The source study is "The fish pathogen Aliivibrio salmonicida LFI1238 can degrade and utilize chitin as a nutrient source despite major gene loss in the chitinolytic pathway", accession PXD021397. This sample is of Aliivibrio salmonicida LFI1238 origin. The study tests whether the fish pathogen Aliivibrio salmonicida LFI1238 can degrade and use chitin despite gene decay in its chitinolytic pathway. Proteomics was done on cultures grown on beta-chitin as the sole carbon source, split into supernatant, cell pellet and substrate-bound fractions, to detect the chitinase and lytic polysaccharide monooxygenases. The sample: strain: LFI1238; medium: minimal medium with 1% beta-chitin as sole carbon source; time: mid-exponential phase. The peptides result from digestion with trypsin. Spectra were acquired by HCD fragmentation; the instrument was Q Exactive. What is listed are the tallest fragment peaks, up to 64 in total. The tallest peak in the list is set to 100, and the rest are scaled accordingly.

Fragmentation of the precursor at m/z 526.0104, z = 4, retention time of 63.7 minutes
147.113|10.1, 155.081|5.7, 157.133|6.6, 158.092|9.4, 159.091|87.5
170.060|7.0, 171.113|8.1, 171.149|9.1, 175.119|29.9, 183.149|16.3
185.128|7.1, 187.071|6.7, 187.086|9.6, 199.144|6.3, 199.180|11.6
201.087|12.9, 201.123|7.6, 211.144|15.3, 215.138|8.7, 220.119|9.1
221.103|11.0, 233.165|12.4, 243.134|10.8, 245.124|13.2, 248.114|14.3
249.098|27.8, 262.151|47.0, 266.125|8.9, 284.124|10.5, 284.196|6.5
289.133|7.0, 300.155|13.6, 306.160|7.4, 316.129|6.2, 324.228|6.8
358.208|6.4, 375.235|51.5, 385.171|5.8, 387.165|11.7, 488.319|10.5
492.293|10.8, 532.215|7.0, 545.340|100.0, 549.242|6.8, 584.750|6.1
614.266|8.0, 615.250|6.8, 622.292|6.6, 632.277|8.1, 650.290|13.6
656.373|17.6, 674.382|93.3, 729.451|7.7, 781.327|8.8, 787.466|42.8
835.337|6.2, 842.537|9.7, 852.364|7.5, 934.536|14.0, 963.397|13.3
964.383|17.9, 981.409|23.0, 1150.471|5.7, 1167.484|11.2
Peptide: QHPGETMAEWFIEGLLSR
ID confidence: very strong, 99%
Competing matches: none found
Modifications: none; Calculated monoisotopic mass: 2100.0099 Da; Mass error: +1.3 ppm; Explained intensity: 80%; Source protein: Zinc carboxypeptidase (VSAL_II0079, B6EQ65); Measured neutral mass: 2100.012 Da; Order taken from the database: Q1-H2, P3-E5
Matched peaks:
y(1) 175.12
y(2) 262.15
y(3) 375.24
y(4) 488.32
y(5) 545.34
y(6) 674.38
y(7) 787.47
y(8) 934.54
b(2) 266.13
b(5) 549.24
b(6) 650.29
b(7) 781.33
b(8) 852.36
b(9) 981.41
b(10) 1167.48
y(1)-NH3 158.09
y(2)-NH3 245.12
y(3)-NH3 358.21
y(6)-H2O 656.37
b(2)-H2O 248.11
b(2)-NH3 249.10
b(5)-NH3 532.22
b(6)-H2O 632.28
b(8)-NH3 835.34
b(9)-H2O 963.40
b(9)-NH3 964.38
b(10)-NH3 1150.47
a(6) 622.29
int. PG 155.08
int. GL 171.11
int. GE 187.07
int. AE 201.09
int. LS 201.12
int. IE-CO 215.14
int. IE 243.13
int. PGE 284.12
int. GLL 284.20
int. IEG 300.16
int. EW 316.13
int. PGET 385.17
int. AEW 387.17
W immonium 159.09